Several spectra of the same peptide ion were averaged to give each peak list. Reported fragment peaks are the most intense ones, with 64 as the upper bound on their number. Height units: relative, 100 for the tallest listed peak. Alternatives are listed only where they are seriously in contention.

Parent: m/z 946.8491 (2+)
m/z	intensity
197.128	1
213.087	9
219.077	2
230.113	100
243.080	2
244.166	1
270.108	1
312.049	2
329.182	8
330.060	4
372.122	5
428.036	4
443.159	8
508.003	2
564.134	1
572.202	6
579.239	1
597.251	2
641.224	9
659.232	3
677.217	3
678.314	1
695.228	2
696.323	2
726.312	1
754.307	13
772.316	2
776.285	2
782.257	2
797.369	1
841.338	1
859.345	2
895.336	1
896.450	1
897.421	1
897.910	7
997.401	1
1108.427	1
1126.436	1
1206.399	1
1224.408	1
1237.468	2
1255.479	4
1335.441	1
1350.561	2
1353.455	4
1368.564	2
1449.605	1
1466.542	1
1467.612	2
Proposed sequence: Q[Gln->pyro-Glu]MEAESISS[Phospho]S[Phospho]EEIVPN
Reliability: 0.80
Other candidates: Q[Gln->pyro-Glu]MEAESIS[Phospho]S[Phospho]SEEIVPN (0.10); Q[Gln->pyro-Glu]MEAESIS[Phospho]SS[Phospho]EEIVPN (0.10)
The site of the modification is ambiguous.
Fragment assignments under the best match:
197.128	1	int(VP)
213.087	9	y2-NH3
219.077	2	n/a
230.113	100	y2
243.080	2	b2
244.166	1	n/a
270.108	1	n/a
312.049	2	n/a
329.182	8	y3
330.060	4	n/a
372.122	5	b3
428.036	4	n/a
443.159	8	b4
508.003	2	n/a
564.134	1	n/a
572.202	6	b5
579.239	1	n/a
597.251	2	n/a
641.224	9	b6-H2O
659.232	3	b6
677.217	3	n/a
678.314	1	n/a
695.228	2	n/a
696.323	2	n/a
726.312	1	n/a
754.307	13	b7-H2O
772.316	2	b7
776.285	2	n/a
782.257	2	n/a
797.369	1	n/a
841.338	1	b8-H2O
859.345	2	b8
895.336	1	n/a
896.450	1	n/a
897.421	1	n/a
897.910	7	n/a
997.401	1	n/a
1108.427	1	n/a
1126.436	1	n/a
1206.399	1	n/a
1224.408	1	b11-H3PO4
1237.468	2	n/a
1255.479	4	n/a
1335.441	1	n/a
1350.561	2	n/a
1353.455	4	b12-H3PO4
1368.564	2	n/a
1449.605	1	n/a
1466.542	1	b13-H3PO4
1467.612	2	n/a

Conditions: Sample source (organism): Escherichia coli. The peptide ions were fragmented by HCD.